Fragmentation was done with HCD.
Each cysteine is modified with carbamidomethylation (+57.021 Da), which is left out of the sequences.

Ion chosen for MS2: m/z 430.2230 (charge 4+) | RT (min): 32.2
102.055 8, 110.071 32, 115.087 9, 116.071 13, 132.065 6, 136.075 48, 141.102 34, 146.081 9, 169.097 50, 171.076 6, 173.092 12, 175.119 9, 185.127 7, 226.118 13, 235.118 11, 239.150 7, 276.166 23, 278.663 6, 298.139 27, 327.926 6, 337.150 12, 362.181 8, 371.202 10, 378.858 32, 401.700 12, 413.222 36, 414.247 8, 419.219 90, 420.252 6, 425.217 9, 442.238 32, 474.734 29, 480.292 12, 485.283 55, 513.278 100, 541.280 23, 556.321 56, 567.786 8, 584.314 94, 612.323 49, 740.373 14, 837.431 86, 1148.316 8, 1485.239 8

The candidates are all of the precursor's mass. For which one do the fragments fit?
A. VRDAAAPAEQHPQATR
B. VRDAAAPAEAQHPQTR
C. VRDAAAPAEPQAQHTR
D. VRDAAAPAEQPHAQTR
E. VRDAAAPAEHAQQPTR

Candidate C. Matches among the b and y ions: 10 for A, 10 for B, 14 for C, 11 for D and 10 for E.

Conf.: almost certain, 99%
Marked peaks:
mz,ion
513.278,b5
584.314,b6
419.219,y7++
837.431,y7
556.321,a6
485.283,a5
169.097,internal-AP
612.323,y5
413.222,y3
141.102,internal-AP-CO
378.858,y10+++
110.071,H immonium
442.238,b4
474.734,y8-H2O++
298.139,internal-PAE
541.280,y4
276.166,y2
740.373,y6
226.118,internal-PQ
371.202,b3
175.119,y1
425.217,b4-NH3
102.055,E immonium
567.786,y10++
362.181,y6-NH3++
414.247,a4
239.150,b2-NH3